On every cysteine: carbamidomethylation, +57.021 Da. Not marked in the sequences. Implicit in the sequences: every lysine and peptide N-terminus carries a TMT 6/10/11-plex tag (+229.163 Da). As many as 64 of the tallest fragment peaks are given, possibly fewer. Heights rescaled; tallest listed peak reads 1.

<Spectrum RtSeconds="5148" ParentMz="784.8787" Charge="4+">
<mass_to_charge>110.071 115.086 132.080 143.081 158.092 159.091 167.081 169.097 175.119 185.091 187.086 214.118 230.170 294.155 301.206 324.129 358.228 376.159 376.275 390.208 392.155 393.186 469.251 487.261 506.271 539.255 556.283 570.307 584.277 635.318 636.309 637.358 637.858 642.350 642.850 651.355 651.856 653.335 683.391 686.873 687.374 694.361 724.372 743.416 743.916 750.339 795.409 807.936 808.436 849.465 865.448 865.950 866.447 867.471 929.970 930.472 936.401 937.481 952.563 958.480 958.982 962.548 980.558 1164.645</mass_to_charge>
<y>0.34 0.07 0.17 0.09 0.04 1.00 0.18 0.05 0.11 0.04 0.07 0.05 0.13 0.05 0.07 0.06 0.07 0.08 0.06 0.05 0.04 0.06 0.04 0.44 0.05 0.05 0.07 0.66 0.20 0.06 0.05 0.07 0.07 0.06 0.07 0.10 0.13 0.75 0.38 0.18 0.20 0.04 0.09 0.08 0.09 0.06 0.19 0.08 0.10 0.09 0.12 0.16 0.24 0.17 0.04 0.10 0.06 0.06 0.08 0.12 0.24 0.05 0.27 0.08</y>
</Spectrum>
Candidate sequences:
1) AGPDLPSLPSHALEDEGWAAAAPS[Phospho]PGSAR | 0.99
Modifications: phosphorylation on S24
Mass error: -0.3 ppm
Intensity explained: 87%
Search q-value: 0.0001
From protein: Cdc42 effector protein 4 (CDC42EP4, Q9H3Q1)
Order not shown by the fragments: P3-D4, P6-S7, P9-S10, W18-A22, P23-S24, G26-A28
Fragment ions: {"175.119": "y1+", "390.208": "y4+", "487.261": "y5+", "376.159": "y7++", "301.206": "b1+", "358.228": "b2+", "570.307": "b4+", "683.391": "b5+", "867.471": "b7+", "980.558": "b8+", "1164.645": "b10+", "651.355": "b11++", "686.873": "b12++", "743.416": "b13++", "807.936": "b14++", "865.448": "b15++", "929.970": "b16++", "958.480": "b17++", "158.092": "y1-NH3+", "469.251": "y5-H2O+", "556.283": "y6-H3PO4+", "653.335": "y7-H3PO4+", "724.372": "y8-H3PO4+", "795.409": "y9-H3PO4+", "866.447": "y10-H3PO4+", "937.481": "y11-H3PO4+", "849.465": "b7-H2O+", "962.548": "b8-H2O+", "642.350": "b11-H2O++", "952.563": "a8+", "115.086": "int(AA-CO)", "143.081": "int(AA)", "167.081": "int(PS-H2O)", "169.097": "int(AP)", "185.091": "int(PS)", "214.118": "int(AAA)", "393.186": "int(PSHA)", "506.271": "int(PSHAL)", "110.071": "immonium H", "159.091": "immonium W", "230.170": "tag ion", "642.850": "b11-H2O++ 13C", "651.856": "b11++ 13C", "687.374": "b12++ 13C", "743.916": "b13++ 13C", "808.436": "b14++ 13C", "865.950": "b15++ 13C", "958.982": "b17++ 13C"}

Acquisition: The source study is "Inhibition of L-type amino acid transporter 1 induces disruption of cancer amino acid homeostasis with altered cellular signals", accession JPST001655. Organism of origin: Homo sapiens. The sample: material: biliary tract cancer cells; strain: KKU-100; time: 15 min; extract: Fe(III)-IMAC phosphopeptide enrichment. Proteins were subjected to digestion with trypsin. Which instrument? Q Exactive.